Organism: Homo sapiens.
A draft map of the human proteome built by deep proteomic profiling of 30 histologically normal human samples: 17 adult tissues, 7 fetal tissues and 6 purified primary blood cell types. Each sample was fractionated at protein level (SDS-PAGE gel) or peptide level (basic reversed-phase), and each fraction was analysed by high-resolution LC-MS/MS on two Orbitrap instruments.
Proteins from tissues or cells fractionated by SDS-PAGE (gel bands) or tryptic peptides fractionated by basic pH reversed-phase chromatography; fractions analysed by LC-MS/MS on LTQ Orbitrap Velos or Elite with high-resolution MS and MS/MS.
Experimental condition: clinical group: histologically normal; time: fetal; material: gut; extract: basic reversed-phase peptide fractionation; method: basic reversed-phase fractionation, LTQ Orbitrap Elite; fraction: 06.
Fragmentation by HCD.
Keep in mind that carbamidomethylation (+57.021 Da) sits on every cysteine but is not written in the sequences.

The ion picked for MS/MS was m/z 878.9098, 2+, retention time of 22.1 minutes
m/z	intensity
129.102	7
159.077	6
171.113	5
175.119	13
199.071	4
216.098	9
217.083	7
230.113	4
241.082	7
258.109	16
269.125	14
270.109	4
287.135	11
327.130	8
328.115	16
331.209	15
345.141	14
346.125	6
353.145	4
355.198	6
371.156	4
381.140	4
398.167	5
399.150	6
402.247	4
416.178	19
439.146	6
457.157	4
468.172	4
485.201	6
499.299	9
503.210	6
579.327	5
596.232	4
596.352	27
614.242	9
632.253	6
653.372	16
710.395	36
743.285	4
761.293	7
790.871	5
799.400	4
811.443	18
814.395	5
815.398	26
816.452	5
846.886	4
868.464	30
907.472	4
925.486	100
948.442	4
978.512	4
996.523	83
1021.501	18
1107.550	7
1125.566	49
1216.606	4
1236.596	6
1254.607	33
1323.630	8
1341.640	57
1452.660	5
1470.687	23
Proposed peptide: ASQESEEAGGTGGPPAGVR, 99%
Elemental formula: C70H113N23O30; Calculated mass: 1755.8024 Da; Precursor error: +1.5 ppm; Backbone bonds with an ion: 16 of 18; Protein: KN motif and ankyrin repeat domain-containing protein 2 (KANK2, Q63ZY3); Observed mass: 1755.805 Da; Order not fixed by the main ion series: A1-S2, G17-V18
Identified fragments:
129.102	7	unknown
159.077	6	b2
171.113	5	unknown
175.119	13	y1
199.071	4	internal ES-H2O
216.098	9	internal SQ
217.083	7	internal ES
230.113	4	internal QE-CO
241.082	7	unknown
258.109	16	internal QE
269.125	14	b3-H2O
270.109	4	b3-NH3
287.135	11	b3
327.130	8	internal SQE-H2O
328.115	16	internal ESE-H2O
331.209	15	y3
345.141	14	internal SQE
346.125	6	internal ESE
353.145	4	unknown
355.198	6	unknown
371.156	4	unknown
381.140	4	unknown
398.167	5	b4-H2O
399.150	6	b4-NH3
402.247	4	y4
416.178	19	b4
439.146	6	unknown
457.157	4	unknown
468.172	4	unknown
485.201	6	b5-H2O
499.299	9	y5
503.210	6	b5
579.327	5	y6-NH3
596.232	4	unknown
596.352	27	y6
614.242	9	b6-H2O
632.253	6	b6
653.372	16	y7
710.395	36	y8
743.285	4	b7-H2O
761.293	7	b7
790.871	5	y17-H2O++
799.400	4	unknown
811.443	18	y9
814.395	5	unknown
815.398	26	unknown
816.452	5	unknown
846.886	4	unknown
868.464	30	y10
907.472	4	y11-H2O
925.486	100	y11
948.442	4	unknown
978.512	4	y12-H2O
996.523	83	y12
1021.501	18	unknown
1107.550	7	y13-H2O
1125.566	49	y13
1216.606	4	unknown
1236.596	6	y14-H2O
1254.607	33	y14
1323.630	8	y15-H2O
1341.640	57	y15
1452.660	5	y16-H2O
1470.687	23	y16